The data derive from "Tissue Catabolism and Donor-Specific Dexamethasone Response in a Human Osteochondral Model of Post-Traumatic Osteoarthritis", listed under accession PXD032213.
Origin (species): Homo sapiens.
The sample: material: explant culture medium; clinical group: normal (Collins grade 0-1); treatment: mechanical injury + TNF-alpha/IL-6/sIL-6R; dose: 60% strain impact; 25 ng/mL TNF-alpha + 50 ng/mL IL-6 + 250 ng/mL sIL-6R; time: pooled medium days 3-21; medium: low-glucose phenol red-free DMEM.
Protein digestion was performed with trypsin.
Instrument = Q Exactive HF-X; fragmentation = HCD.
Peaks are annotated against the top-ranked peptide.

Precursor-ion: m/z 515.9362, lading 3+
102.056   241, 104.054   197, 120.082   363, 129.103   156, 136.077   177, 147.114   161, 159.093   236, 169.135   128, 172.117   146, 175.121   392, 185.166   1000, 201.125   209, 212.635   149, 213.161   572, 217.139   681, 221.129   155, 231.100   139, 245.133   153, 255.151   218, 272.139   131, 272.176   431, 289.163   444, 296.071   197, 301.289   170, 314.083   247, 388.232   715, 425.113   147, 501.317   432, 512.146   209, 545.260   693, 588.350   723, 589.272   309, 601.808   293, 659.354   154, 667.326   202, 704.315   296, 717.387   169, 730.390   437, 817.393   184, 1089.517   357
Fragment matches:
m/z 175.121: y1 +R
m/z 704.315: y5
m/z 817.393: y6 +L
m/z 1089.517: y10
m/z 545.260: y10^2+
m/z 601.808: y11^2+ +L
m/z 667.326: y12^2+ +M
m/z 213.161: b2 +VL
m/z 185.166: a2
m/z 104.054: immonium M
m/z 136.077: immonium Y
Leading candidate: VLMLGGSALN[+0.9840]HNYR
Reliability: 60%
Could also be: VLMLGGSALNHN[+0.9840]YR [25%]; none of these [15%]
Protein match: Pappalysin-1 (PAPPA, Q13219)